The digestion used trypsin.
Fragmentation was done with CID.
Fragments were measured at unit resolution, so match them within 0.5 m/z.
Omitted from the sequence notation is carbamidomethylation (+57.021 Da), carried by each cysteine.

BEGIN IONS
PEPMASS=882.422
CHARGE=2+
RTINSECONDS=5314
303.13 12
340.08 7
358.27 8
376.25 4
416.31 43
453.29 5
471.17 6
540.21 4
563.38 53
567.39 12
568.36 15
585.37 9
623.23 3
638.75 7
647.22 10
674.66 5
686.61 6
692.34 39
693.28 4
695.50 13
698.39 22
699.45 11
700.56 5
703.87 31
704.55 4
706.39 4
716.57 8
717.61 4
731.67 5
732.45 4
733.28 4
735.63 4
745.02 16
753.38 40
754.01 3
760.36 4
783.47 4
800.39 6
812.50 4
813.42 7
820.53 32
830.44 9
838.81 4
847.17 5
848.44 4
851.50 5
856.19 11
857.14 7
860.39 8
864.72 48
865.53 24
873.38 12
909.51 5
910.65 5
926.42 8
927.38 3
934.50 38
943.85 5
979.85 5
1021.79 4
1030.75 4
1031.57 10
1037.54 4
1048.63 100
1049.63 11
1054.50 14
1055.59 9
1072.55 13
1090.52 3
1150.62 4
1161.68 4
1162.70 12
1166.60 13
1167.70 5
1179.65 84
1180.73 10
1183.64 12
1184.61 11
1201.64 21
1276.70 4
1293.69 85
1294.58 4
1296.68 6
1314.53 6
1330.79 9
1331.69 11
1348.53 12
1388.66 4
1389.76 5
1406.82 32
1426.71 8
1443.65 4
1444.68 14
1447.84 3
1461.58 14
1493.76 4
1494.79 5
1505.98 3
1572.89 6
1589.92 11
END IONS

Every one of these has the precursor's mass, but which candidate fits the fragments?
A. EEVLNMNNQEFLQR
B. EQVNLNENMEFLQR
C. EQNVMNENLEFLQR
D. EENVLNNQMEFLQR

Result: A, EEVLNMNNQEFLQR. The counts of b and y ions that match are 24 for A, 16 for B, 16 for C and 16 for D.

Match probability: 99%
Peak annotations:
303.13	y2
358.27	b3
416.31	y3
453.29	b4-H2O
471.17	b4
563.38	y4
567.39	b5-H2O
568.36	b5-NH3
585.37	b5
692.34	y5
693.28	y5 M+1
698.39	b6-H2O
703.87	y11^2
716.57	b6
717.61	b6 M+1
753.38	y12^2
812.50	b7-H2O
813.42	b7-NH3
820.53	y6
830.44	b7
873.38	precursor-H2O^2
926.42	b8-H2O
934.50	y7
1031.57	y8-NH3
1048.63	y8
1049.63	y8 M+1
1054.50	b9-H2O
1055.59	b9-H2O M+1
1072.55	b9
1161.68	y9-H2O
1162.70	y9-NH3
1179.65	y9
1180.73	y9 M+1
1183.64	b10-H2O
1201.64	b10
1276.70	y10-NH3
1293.69	y10
1294.58	y10 M+1
1331.69	b11-NH3
1348.53	b11
1388.66	y11-H2O
1389.76	y11-NH3
1406.82	y11
1443.65	b12-H2O
1444.68	b12-NH3
1589.92	b13